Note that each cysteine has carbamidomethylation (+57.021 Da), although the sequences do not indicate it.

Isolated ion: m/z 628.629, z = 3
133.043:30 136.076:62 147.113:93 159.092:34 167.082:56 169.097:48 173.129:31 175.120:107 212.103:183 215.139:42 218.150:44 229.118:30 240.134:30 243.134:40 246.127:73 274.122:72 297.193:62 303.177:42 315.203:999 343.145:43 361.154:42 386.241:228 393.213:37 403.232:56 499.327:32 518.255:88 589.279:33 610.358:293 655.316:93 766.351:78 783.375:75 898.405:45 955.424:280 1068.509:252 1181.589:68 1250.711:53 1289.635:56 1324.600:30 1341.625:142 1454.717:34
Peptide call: PNMSICILGDQHDIDR
How sure: very strong
Other contenders: none
Modifications: only the fixed ones | Elemental formula: C77H126N24O27S2 | Bonds covered: 13 of 15 | Source protein: Ribosomal protein (SMACR_06705, A0A8S8ZX73) | Location: 61-76 | Taxon: Sordaria macrospora | Precursor neutral mass: 1882.865 Da | Order not shown by the fragments: P1-N2, I14-D15
Identified fragments:
mz,ion
175.120,y1
403.232,y3
518.255,y4
655.316,y5
783.375,y6
898.405,y7
955.424,y8
1068.509,y9
1181.589,y10
1341.625,y11
1454.717,y12
212.103,b2
343.145,b3
766.351,y6-17
1324.600,y11-17
361.154,int SIC
133.043,C(cam) immonium

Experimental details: Organism of origin: Sordaria macrospora. Sample details: material: mycelium; medium: Sordaria Westergaard's medium with 50 nM biotin and 40 mg/L arginine; time: 4 days growth; treatment: biotin boost 10 µM, 30 min; extract: biotin affinity purification (Strep-Tactin). Protease: trypsin. The mass spectrometer was Q Exactive HF. Note that fragments of known charge are reported as if singly charged.